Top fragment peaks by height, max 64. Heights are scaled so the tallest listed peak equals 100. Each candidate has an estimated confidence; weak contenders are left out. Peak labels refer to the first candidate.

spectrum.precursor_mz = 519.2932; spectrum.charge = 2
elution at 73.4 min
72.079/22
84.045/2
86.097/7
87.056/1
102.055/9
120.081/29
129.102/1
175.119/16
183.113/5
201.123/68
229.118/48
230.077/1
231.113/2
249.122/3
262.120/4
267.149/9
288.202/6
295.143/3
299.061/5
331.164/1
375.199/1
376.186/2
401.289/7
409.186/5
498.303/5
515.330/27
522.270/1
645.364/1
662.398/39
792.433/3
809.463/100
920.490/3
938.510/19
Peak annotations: y(1) = 175.119 | y(2) = 288.202 | y(3) = 401.289 | y(4) = 515.330 | y(5) = 662.398 | y(6) = 809.463 | y(7) = 938.510 | b(2) = 229.118 | b(3) = 376.186 | y(4)-NH3 = 498.303 | y(6)-NH3 = 792.433 | y(7)-H2O = 920.490 | a(2) = 201.123 | internal FN = 262.120 | internal FF-CO = 267.149 | internal FF = 295.143 | internal FNL = 375.199 | internal FFN = 409.186 | internal FFNL = 522.270 | imm(E-H2O) = 84.045 | imm(L/I) = 86.097 | imm(N) = 87.056 | imm(E) = 102.055 | imm(F) = 120.081
Proposed peptide: VEFFNLLR [99%]
Modified residues: none
Precursor mass error: +1.2 ppm
Protein: Importin N-terminal domain-containing protein (SMACR_02502, A0A8S8ZG42)
Location: 844-851
Species: Sordaria macrospora

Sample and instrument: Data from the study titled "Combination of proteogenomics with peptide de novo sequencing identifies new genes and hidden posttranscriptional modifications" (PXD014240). In terms of species, the sample is from Sordaria macrospora. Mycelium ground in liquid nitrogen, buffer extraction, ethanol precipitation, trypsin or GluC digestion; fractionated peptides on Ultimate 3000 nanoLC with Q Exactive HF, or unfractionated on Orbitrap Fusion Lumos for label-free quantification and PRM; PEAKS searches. Experimental condition: strain: R19027 (wild type); genotype: wild type; genome: PRJNA391581; material: mycelium; time: 7 days; medium: BMM liquid medium; method: trypsin digestion, pH 8. The peptides come from proteins digested with trypsin.